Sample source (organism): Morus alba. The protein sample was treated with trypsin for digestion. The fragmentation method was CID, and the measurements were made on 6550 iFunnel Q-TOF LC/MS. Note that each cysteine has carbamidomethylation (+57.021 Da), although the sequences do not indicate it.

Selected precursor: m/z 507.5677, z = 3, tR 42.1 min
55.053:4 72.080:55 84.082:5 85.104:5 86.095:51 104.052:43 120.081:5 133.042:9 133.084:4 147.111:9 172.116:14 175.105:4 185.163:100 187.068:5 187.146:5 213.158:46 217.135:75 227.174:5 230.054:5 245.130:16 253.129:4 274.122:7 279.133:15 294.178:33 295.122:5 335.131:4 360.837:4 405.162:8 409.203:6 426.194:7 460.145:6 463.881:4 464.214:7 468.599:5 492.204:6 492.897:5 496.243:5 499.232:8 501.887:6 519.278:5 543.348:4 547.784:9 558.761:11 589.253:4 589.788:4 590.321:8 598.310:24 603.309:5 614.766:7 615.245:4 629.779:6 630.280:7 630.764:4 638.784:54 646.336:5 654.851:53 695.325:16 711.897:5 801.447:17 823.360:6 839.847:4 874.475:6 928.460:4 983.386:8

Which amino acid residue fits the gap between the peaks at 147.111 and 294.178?
The gap equals 147.067 and corresponds to phenylalanine (F), which has a residue mass of 147.068.

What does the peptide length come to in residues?
A total of 13 residues.

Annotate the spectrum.
mz,ion
147.11,y1
294.18,y2
409.20,y3
928.46,y8
558.76,y10(2+)
638.78,y11(2+)
695.33,y12(2+)
463.88,y12(3+)
245.13,b2
405.16,b3
492.20,b4
629.78,y11-H2O(2+)
630.28,y11-NH3(2+)
217.14,a2
501.89,parent-NH3(3+)
187.07,EG internal
274.12,LC internal
72.08,Imm-V
84.08,Imm-K-NH3
86.10,Imm-L/I
104.05,Imm-M
120.08,Imm-F
133.04,Imm-C(cam)
464.21,y12(3+) iso1

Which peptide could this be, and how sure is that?
MLCSTEGPHVDFK (firm)